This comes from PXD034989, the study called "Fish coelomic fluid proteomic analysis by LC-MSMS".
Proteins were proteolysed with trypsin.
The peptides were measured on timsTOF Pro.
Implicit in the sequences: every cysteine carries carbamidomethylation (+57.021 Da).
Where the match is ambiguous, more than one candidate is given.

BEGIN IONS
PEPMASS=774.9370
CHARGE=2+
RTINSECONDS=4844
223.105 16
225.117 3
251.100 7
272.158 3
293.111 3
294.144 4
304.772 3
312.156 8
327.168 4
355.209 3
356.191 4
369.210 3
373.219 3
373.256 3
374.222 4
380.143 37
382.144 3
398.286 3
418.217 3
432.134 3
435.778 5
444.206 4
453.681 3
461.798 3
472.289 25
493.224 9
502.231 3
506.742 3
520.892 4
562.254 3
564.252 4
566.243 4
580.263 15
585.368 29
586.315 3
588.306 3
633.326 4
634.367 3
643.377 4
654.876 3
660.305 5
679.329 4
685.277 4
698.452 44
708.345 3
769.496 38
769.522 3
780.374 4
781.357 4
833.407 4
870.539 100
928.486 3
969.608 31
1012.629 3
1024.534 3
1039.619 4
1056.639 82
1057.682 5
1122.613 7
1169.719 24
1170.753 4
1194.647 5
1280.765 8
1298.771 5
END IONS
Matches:
- SYELSVTALIVTPR | near certain, 99%
Modified residues: none | Calculated mass: 1547.8559 Da | Precursor mass error: +2.3 ppm | Intensity explained: 78% | Cleavages seen: 10 of 13 | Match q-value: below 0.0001
Annotated peaks:
223.105 → a2
251.100 → b2
272.158 → internal VTA
293.111 → internal YE
355.209 → y3-H2O
356.191 → y3-NH3
373.219 → y3
380.143 → b3
435.778 → y8++
472.289 → y4
493.224 → b4
562.254 → b5-H2O
580.263 → b5
585.368 → y5
679.329 → b6
698.452 → y6
769.496 → y7
780.374 → b7
833.407 → b8-H2O
870.539 → y8
969.608 → y9
1039.619 → y10-NH3
1056.639 → y10
1169.719 → y11
1280.765 → y12-H2O
1298.771 → y12